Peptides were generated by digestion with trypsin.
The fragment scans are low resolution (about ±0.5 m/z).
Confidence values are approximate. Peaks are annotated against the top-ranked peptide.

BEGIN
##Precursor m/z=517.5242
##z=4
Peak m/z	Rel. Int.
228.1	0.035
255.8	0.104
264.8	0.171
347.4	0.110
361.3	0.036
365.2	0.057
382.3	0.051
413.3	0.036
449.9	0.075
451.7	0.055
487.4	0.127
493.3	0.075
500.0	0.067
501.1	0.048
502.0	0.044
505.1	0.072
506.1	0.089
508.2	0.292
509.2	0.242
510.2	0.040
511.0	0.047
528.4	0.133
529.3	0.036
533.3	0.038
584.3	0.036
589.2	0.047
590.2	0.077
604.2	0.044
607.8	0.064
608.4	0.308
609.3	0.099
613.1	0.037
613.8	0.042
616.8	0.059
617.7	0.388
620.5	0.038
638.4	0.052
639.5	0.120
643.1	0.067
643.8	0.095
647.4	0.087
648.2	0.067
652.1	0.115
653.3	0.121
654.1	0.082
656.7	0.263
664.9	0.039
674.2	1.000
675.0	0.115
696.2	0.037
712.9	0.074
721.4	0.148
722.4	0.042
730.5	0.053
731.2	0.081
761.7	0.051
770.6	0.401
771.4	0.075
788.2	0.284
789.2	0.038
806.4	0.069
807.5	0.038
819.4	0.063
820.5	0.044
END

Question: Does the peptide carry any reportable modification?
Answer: None to report.

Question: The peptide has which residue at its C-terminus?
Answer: That is lysine (K).

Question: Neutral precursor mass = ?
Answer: From (m/z − 1.00728) × 4 we get 2066.068 Da.

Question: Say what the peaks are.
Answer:
- y4, 528.4
- y4++, 264.8
- y11++, 617.7
- y12++ +I, 674.2
- y13++ +I, 730.5
- y13+++, 487.4
- y14++ +D, 788.2
- b3 +HQV, 365.2
- b4 +Q, 493.3
- b5 +D, 608.4
- b6 +I, 721.4
- b12++, 656.7
- b14++ +ID, 770.6
- b9-H2O++, 506.1
- b12-H2O++, 647.4
- b3-H2O or y9+++, 347.4
- y4 iso1, 529.3
- b5 iso1, 609.3
- b6 iso1, 722.4

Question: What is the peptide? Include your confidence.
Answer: HQVQDIIGHPSVIDPFHK [99%]

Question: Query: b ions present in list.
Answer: b3, b4, b5, b6, b12 and b14.

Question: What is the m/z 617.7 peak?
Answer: What appears at m/z 617.7 is y11++, namely the last 11 residues (GHPSVIDPFHK), charge 2+.